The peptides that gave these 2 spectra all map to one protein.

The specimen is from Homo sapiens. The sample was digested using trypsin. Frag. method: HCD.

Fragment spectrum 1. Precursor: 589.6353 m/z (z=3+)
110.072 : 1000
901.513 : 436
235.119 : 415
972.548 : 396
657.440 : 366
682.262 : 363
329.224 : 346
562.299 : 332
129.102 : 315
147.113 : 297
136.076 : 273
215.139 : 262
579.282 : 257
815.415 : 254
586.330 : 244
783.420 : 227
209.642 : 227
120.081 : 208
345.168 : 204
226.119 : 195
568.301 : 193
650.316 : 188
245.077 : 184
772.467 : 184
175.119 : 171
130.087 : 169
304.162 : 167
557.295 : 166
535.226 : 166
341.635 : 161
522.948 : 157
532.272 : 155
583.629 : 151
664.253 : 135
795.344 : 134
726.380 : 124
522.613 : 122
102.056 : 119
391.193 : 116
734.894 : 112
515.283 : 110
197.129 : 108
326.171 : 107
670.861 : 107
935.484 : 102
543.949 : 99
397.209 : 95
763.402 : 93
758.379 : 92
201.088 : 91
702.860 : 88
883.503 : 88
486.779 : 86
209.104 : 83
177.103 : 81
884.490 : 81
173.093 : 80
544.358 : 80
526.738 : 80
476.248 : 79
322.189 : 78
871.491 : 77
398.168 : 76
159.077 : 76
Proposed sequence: HPQGDM(ox)IAEDIRQLK
Probability: 0.99
Fragment matches: 102.06 immonium E; 110.07 immonium H; 129.10 y1-H2O; 130.09 y1-NH3; 147.11 y1; 173.09 internal-AE-CO; 201.09 internal-AE; 226.12 internal-PQ; 235.12 b2; 245.08 internal-ED; 329.22 y5++; 341.64 b6++; 345.17 b3-H2O; 398.17 internal-PQGD; 486.78 y8++; 535.23 b5; 543.95 y14+++; 544.36 y4; 568.30 prec-CH4SO+++; 583.63 prec-H2O+++; 657.44 y5; 664.25 b6-H2O; 670.86 y12-CH4SO++; 682.26 b6; 702.86 y12++; 758.38 y13-NH3++; 772.47 y6; 783.42 y14-CH4SO++; 795.34 b7; 815.42 y14++; 883.50 y7-H2O; 884.49 y7-NH3; 901.51 y7; 972.55 y8

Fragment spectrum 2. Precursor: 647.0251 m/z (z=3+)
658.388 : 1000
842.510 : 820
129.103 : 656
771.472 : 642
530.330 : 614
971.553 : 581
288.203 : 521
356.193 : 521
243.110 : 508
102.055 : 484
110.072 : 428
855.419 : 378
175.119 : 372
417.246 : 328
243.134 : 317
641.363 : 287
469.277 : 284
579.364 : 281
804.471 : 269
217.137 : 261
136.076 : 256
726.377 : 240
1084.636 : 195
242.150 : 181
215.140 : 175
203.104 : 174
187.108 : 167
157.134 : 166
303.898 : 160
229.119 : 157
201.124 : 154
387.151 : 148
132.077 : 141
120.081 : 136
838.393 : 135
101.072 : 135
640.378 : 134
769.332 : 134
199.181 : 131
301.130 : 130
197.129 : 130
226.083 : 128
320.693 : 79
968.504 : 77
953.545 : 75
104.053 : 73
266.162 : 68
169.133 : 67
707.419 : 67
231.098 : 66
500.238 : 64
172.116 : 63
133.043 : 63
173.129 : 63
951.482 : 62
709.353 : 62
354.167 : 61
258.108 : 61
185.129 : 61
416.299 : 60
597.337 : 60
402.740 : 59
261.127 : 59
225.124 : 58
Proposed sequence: NQLLQEELEALQLQ(deam)LR
Probability: 0.99
Fragment matches: 101.07 immonium Q; 102.06 immonium E; 157.13 internal-AL-CO; 175.12 y1; 185.13 internal-AL; 215.14 internal-EL-CO; 225.12 internal-EL-H2O; 226.08 b2-NH3; 242.15 internal-QL; 243.11 b2; 243.13 internal-EL; 258.11 internal-QE; 288.20 y2; 356.19 b3; 387.15 internal-QEE; 417.25 y3; 469.28 b4; 500.24 internal-LQEE; 530.33 y4; 597.34 b5; 641.36 y5-NH3; 658.39 y5; 709.35 b6-NH3; 726.38 b6; 771.47 y6; 838.39 b7-NH3; 842.51 y7; 855.42 b7; 951.48 b8-NH3; 953.55 y8-H2O; 968.50 b8; 971.55 y8; 1084.64 y9

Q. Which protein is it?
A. Periplakin (PPL, O60437).